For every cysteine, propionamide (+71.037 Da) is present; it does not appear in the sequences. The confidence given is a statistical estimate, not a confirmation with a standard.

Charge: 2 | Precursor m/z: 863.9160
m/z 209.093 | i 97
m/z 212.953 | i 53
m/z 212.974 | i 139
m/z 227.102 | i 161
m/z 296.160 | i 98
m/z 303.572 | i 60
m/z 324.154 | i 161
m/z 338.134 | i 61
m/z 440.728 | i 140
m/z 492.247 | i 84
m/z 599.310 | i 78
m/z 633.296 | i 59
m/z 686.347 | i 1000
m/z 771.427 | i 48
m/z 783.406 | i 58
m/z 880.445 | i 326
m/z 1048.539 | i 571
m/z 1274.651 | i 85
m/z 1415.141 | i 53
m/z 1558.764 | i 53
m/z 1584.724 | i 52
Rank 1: EPEPPEPAPPSPETPR
Assignment confidence: 90%
Modified residues: none
Elemental formula: C76H115N19O27
Theoretical neutral mass: 1725.8210 Da
Precursor error: -2.0 ppm
Share of listed intensity explained: 82%
Cleavages seen: 7 of 15
Protein: Cadherin-related family member 5 (CDHR5, A7E2Z4)
Position in protein: 725-740
Species: Bos taurus
Measured neutral mass: 1725.817 Da
Fragment annotation: y5 = 599.310 | y6 = 686.347 | y7 = 783.406 | y8 = 880.445 | y8²⁺ = 440.728 | y10 = 1048.539 | y12 = 1274.651 | b2 = 227.102 | b2-H2O = 209.093 | b3-H2O = 338.134 | internal PEP = 324.154 | internal PPEPA = 492.247

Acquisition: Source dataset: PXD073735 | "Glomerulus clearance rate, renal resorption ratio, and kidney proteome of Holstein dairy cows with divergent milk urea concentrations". Organism(s): Bos taurus. Experimental condition: strain: German Holstein; material: kidney cortex and medulla; medium: total mixed ration, 15% crude protein. Proteolytic enzyme: trypsin. Instrument: Q Exactive HF.